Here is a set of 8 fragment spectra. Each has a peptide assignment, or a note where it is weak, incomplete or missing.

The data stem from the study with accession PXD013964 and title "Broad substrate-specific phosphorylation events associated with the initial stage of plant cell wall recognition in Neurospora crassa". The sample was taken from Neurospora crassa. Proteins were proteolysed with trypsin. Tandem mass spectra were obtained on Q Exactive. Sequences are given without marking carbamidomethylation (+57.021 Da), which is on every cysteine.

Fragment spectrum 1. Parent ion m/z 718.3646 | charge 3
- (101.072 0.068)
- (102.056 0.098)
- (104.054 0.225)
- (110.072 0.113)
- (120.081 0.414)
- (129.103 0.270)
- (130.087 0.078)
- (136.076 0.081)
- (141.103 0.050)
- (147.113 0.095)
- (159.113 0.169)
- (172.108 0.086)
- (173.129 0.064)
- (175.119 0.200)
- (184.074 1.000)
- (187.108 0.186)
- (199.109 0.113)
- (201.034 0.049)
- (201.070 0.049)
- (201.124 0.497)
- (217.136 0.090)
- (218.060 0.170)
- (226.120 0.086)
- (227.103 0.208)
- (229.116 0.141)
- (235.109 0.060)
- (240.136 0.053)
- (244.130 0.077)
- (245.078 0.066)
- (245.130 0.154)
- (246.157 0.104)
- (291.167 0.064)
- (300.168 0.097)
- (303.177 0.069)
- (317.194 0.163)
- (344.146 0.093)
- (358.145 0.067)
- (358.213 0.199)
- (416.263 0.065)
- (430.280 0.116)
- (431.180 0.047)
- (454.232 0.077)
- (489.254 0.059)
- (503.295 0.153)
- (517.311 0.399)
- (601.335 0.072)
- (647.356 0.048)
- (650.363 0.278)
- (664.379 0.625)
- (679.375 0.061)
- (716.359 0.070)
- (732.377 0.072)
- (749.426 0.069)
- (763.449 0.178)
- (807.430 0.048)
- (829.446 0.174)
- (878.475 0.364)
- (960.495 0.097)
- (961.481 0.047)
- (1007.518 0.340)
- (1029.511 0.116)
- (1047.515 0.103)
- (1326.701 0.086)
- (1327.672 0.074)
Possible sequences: no reliable match
Measured neutral mass: 2152.072 Da

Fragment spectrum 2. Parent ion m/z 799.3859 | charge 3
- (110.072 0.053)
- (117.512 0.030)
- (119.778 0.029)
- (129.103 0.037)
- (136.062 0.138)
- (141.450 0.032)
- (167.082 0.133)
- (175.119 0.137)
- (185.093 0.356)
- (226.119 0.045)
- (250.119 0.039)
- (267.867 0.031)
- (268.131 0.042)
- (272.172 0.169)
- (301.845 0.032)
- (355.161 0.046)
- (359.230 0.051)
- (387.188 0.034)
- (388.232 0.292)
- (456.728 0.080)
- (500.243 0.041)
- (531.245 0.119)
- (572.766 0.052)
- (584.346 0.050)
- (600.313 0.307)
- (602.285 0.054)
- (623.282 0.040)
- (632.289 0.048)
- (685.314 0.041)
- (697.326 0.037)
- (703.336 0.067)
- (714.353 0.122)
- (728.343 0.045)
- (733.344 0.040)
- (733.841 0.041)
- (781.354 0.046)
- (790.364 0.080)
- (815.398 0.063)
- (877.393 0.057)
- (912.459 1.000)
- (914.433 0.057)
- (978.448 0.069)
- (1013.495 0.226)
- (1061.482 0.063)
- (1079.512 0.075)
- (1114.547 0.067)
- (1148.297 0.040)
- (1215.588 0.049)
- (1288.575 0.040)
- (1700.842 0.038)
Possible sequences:
- TRDQTTSSTTTTTTPTNPDAAAR selected as M+1 [99%]
Molecular formula: C94H159N31O42 | Protein's organism: Neurospora crassa | Measured neutral mass: 2395.136 Da (M+1 peak)
Ion assignments: 175.119 = y1, 388.232 = y4, 600.313 = y6, 714.353 = y7, 815.398 = y8, 912.459 = y9, 456.728 = y9^2+, 1013.495 = y10, 1114.547 = y11, 1215.588 = y12, 602.285 = b5, 703.336 = b6, 790.364 = b7, 877.393 = b8, 978.448 = b9, 1079.512 = b10, 697.326 = y7-17, 685.314 = b6-18, 1061.482 = b10-18, 531.245 = b10-18^2+, 632.289 = b12-18^2+, 733.344 = b14-18^2+, 733.841 = b14-17^2+, 355.161 = PDAA internal

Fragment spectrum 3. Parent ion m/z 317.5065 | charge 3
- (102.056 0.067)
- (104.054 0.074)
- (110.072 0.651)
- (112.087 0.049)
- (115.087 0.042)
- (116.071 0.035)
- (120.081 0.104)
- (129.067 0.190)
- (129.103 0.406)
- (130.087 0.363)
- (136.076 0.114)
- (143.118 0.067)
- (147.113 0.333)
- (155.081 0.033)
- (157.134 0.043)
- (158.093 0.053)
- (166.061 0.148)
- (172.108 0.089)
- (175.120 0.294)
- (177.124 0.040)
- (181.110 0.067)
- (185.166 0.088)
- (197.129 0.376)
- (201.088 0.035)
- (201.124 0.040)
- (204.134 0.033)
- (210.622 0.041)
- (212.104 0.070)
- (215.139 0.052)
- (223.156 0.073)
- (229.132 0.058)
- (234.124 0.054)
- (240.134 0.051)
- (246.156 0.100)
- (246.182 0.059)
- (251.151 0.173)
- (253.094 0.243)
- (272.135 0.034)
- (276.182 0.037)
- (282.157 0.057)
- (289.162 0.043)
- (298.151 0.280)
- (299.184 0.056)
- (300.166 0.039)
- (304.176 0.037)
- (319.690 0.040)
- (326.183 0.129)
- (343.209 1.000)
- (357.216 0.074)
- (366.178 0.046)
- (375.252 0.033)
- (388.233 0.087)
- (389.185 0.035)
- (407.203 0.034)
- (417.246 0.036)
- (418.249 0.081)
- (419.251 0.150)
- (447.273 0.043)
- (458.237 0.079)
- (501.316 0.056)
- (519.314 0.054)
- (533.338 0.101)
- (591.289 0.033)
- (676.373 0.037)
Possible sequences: unidentified
Measured neutral mass: 949.498 Da

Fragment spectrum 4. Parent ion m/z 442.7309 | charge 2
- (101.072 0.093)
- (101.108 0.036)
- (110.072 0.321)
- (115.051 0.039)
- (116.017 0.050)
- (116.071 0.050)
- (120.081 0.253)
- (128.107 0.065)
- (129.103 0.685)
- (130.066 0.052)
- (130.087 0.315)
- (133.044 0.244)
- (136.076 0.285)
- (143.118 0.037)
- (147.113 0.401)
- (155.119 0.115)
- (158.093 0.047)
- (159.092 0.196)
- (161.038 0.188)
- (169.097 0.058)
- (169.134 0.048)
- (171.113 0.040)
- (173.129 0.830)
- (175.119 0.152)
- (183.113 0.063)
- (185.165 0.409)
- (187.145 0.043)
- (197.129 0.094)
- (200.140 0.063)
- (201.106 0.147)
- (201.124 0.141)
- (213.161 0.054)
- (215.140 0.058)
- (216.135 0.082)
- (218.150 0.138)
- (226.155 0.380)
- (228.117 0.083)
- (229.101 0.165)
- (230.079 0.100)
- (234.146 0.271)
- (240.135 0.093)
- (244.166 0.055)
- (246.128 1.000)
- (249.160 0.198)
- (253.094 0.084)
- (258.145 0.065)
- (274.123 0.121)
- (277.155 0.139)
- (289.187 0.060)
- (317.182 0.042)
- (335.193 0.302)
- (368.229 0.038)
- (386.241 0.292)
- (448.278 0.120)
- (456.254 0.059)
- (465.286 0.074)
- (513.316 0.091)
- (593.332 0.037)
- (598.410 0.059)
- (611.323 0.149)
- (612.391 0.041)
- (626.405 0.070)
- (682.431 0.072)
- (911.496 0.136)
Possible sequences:
- CIYLTSK [99%]
Molecular formula: C39H65N9O12S | Protein's organism: Neurospora crassa | Measured neutral mass: 883.447 Da | Peptide ends: one end was not made by the enzyme
Ion assignments: 147.113 = y1, 234.146 = y2, 335.193 = y3, 448.278 = y4, 274.123 = b2, 129.103 = y1-18, 130.087 = y1-17, 216.135 = y2-18, 317.182 = y3-18, 593.332 = y5-18, 133.044 = a1, 246.128 = a2, 101.108 = K immonium, 136.076 = Y immonium

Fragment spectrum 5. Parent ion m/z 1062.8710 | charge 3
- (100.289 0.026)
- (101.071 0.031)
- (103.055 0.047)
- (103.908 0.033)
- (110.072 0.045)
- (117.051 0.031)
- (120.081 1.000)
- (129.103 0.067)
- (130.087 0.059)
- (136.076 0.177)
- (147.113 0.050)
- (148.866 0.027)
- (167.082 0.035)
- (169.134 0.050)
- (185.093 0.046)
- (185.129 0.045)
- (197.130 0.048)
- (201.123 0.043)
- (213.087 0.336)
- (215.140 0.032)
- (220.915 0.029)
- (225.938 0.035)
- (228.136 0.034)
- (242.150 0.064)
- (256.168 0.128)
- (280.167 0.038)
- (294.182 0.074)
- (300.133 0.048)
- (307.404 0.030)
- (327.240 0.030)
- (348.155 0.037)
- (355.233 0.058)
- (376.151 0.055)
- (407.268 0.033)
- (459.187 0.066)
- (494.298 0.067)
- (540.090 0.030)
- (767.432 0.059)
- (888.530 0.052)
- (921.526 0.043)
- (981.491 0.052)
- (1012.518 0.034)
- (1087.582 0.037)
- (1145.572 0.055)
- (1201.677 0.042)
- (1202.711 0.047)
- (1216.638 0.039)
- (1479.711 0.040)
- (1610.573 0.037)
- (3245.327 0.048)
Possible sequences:
- IAAVLNN[Deamidated]AYVGFFIPDYTAYNEMLSLFK selected as M+1 [25%]
- IAAVLN[Deamidated]NAYVGFFIPDYTAYNEMLSLFK selected as M+1 [25%]
- IAAVLNNAYVGFFIPDYTAYN[Deamidated]EMLSLFK selected as M+1 [20%]
- IAAVLNNAYVGFFIPDYTAYNEMLSLFK selected as M+2 [20%]
Deamidation and a 13C precursor both add about 1 Da.
Protein's organism: Neurospora crassa | Measured neutral mass: 3185.591 Da (M+1 peak)
Ion assignments (top candidate): 147.113 = y1, 294.182 = y2, 407.268 = y3, 494.298 = y4, 981.491 = y8, 1479.711 = y12, 185.129 = b2, 256.168 = b3, 355.233 = b4, 1087.582 = b11, 129.103 = y1-18, 130.087 = y1-17, 1216.638 = b12-18, 327.240 = a4, 185.093 = PD-28 internal, 201.123 = LS internal, 213.087 = PD internal, 228.136 = LN internal, 242.150 = AAV internal, 376.151 = PDY internal, 120.081 = F immonium, 136.076 = Y immonium

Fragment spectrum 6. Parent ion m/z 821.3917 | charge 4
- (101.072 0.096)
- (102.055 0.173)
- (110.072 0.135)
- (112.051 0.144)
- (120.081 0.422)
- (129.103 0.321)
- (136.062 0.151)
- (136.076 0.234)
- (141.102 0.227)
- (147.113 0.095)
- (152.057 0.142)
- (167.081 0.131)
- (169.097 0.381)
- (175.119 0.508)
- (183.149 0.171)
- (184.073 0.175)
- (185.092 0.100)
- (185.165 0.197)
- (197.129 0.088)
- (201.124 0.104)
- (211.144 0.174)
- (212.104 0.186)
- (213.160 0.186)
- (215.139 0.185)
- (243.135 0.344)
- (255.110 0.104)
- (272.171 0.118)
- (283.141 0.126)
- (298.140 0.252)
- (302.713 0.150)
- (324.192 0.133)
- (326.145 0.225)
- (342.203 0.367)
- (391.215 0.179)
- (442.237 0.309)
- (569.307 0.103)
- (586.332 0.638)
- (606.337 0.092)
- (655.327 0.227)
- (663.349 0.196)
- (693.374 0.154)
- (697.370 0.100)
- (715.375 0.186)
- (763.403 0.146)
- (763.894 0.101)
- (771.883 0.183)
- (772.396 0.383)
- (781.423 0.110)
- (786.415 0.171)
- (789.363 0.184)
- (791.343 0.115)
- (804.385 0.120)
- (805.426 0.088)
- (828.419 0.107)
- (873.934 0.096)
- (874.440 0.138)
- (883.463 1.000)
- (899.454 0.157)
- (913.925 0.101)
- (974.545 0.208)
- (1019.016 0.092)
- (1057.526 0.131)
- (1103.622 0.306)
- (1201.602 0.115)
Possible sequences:
- VIVANQRPSHPDYEAS[Phospho]PSEAGLPAEPVNTR selected as M+1 [40%]
- VIVANQRPS[Phospho]HPDYEASPSEAGLPAEPVNTR selected as M+1 [20%]
The fragments leave the site open.
Measured neutral mass: 3281.538 Da (M+1 peak)
Ion assignments (top candidate): 175.119 = y1, 586.332 = y5, 715.375 = y6, 786.415 = y7, 883.463 = y8, 442.237 = y8^2+, 213.160 = b2, 569.307 = y5-17, 697.370 = y6-18, 873.934 = b16-98^2+, 913.925 = b16-18^2+, 185.165 = a2, 298.140 = PAE internal, 101.072 = Q immonium, 102.055 = E immonium, 110.072 = H immonium, 136.076 = Y immonium, 874.440 = b16-98^2+ M+1

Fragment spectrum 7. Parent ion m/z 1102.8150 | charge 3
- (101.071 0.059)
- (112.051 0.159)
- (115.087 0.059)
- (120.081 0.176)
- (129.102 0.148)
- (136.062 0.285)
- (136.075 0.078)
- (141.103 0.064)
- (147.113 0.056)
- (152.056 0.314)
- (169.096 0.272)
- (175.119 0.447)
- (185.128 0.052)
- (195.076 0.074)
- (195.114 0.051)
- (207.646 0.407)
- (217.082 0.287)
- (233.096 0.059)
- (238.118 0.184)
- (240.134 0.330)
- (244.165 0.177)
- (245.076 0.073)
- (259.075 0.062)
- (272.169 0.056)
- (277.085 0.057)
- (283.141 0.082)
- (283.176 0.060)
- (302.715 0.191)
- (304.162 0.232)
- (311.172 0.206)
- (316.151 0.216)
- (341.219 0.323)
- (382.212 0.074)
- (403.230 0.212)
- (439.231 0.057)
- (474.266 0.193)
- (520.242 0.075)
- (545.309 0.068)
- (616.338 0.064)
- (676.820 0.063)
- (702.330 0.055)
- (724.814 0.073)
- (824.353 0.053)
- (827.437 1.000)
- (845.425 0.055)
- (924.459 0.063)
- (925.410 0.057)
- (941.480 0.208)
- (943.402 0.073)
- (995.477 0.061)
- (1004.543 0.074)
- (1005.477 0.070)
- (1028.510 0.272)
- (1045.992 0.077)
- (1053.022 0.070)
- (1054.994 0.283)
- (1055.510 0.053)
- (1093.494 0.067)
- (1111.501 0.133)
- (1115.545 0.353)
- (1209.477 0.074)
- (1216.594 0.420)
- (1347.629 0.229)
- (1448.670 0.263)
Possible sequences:
- S[Phospho]APPTRTS[Phospho]T[Phospho]PAPAAAAGLTMTSSNPNAAAVER [30%]
- S[Phospho]APPTRT[Phospho]ST[Phospho]PAPAAAAGLTMTSSNPNAAAVER [15%]
- S[Phospho]APPT[Phospho]RTST[Phospho]PAPAAAAGLTMTSSNPNAAAVER [15%]
- SAPPTRT[Phospho]S[Phospho]T[Phospho]PAPAAAAGLTMTSSNPNAAAVER [10%]
The fragments leave the site open.
Measured neutral mass: 3305.423 Da
Ion assignments (top candidate): 175.119 = y1, 304.162 = y2, 403.230 = y3, 474.266 = y4, 545.309 = y5, 616.338 = y6, 827.437 = y8, 941.480 = y9, 1028.510 = y10, 1115.545 = y11, 1216.594 = y12, 1347.629 = y13, 1448.670 = y14, 845.425 = y17^2+, 924.459 = y9-17, 238.118 = b3-98, 1209.477 = b11-98, 824.353 = b17-98^2+, 141.103 = AP-28 internal, 169.096 = AP internal, 195.114 = PP internal, 233.096 = TM internal, 240.134 = APA internal, 283.141 = PNA internal, 311.172 = APAA internal, 439.231 = PAAAAG internal

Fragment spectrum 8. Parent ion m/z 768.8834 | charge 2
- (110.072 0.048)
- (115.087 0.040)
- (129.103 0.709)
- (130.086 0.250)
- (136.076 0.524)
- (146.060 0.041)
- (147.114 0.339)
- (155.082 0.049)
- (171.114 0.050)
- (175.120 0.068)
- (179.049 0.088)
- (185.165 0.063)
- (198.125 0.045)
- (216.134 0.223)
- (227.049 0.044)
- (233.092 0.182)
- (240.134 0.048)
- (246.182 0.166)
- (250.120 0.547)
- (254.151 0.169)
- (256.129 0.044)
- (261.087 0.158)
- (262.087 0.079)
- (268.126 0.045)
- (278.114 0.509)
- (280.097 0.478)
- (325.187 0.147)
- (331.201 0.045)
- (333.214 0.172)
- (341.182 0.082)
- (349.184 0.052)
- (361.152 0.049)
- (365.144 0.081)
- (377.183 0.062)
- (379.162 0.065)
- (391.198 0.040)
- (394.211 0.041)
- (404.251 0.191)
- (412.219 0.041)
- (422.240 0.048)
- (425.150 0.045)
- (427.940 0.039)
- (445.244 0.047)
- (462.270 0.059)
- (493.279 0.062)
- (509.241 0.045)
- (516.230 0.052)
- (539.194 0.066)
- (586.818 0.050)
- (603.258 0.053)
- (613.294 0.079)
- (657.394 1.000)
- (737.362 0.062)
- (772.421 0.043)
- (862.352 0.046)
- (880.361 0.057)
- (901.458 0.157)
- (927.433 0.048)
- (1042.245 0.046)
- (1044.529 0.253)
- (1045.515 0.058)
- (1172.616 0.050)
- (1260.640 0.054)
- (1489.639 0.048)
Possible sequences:
- NYSKE[Methyl]EDPGVASVK [85%]
Molecular formula: C66H105N17O25 | Protein's organism: Neurospora crassa | Measured neutral mass: 1535.752 Da
Ion assignments: 147.114 = y1, 246.182 = y2, 333.214 = y3, 404.251 = y4, 657.394 = y7, 772.421 = y8, 901.458 = y9, 1044.529 = y10, 1172.616 = y11, 586.818 = y11^2+, 278.114 = b2, 365.144 = b3, 880.361 = b7, 129.103 = y1-18, 130.086 = y1-17, 261.087 = b2-17, 862.352 = b7-18, 250.120 = a2, 155.082 = PG internal, 171.114 = VA internal, 198.125 = SK-18 internal, 216.134 = SK internal, 254.151 = PGV internal, 325.187 = PGVA internal, 412.219 = PGVAS internal, 516.230 = KE[Methyl]ED internal, 136.076 = Y immonium